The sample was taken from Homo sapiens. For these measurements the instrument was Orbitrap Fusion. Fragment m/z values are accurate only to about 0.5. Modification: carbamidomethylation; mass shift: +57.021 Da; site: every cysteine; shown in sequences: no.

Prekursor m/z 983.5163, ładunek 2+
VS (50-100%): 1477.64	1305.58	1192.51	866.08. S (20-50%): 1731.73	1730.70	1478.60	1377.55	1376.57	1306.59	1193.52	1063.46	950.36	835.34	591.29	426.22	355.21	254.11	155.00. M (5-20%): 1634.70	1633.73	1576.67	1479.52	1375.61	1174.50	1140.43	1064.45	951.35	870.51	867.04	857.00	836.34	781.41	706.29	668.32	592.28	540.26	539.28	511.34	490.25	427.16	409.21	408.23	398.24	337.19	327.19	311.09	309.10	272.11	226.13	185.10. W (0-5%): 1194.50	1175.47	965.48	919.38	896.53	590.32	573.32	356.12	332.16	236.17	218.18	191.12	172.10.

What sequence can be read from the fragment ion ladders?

From precursor m/z 983.5163 and charge 2+, the neutral mass comes to 1965.018 Da.

y ions, from the C-terminus, starting at water plus a proton (19.018):
y? 185.10: +166.08 = a gap (residues unknown)
y? 332.16: +147.06 = F
y? 490.25: +158.09 = maybe A + S, or G + T; order not shown
y? 591.29: +101.04 = T
y? 706.29: +115.00 = D
y? 835.34: +129.05 = E
y? 950.36: +115.02 = D
y? 1063.46: +113.10 = L/I
y? 1192.51: +129.05 = E
y? 1305.58: +113.07 = L/I
y? 1376.57: +70.99 = A
y? 1477.64: +101.07 = T
y? 1576.67: +99.03 = V
y? 1633.73: +57.06 = G
y? 1730.70: +96.97 = P
Last y ion to whole peptide (MH+): 235.33 = a gap (residues unknown)

b ions in order from the N-terminus, measured from a proton (1.007):
b? 236.17: +235.16 = a gap (residues unknown)
b? 590.32: +354.15 = a gap (residues unknown)
b? 1375.61: +785.29 = a gap (residues unknown)

So far the sequence reads [235.16 Da]PGVTALELDEDT[158.09 Da]F[166.08 Da], with masses in place of the unread parts. Leu and Ile weigh the same, so both are written L.

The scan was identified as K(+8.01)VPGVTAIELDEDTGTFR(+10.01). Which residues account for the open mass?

- K(+8.01)V: calculated 235.178, observed 235.16
- GT: calculated 158.069, observed 158.09
- R(+10.01): calculated 166.109, observed 166.08
Calculated mass 1965.017 Da; observed 1965.018 Da.

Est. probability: 0.99
Ion assignments:
y16^2+	866.08
y10	1192.51
y11	1305.58
y13	1477.64
y9	1063.46
y10 M+1	1193.52
y12	1376.57
y5	591.29
y16 M+1	1731.73
y16	1730.70
y13 M+1	1478.60
y8	950.36
y11 M+1	1306.59
y12 M+1	1377.55
y7	835.34
y9 M+1	1064.45
y16-18^2+	857.00
y15	1633.73
y8 M+1	951.35
y10-18	1174.50
y6	706.29
y1	185.10
y7 M+1	836.34
y4	490.25
y5 M+1	592.28
y14	1576.67
b13	1375.61
b6	590.32
y2	332.16
b2-18	218.18
b2	236.17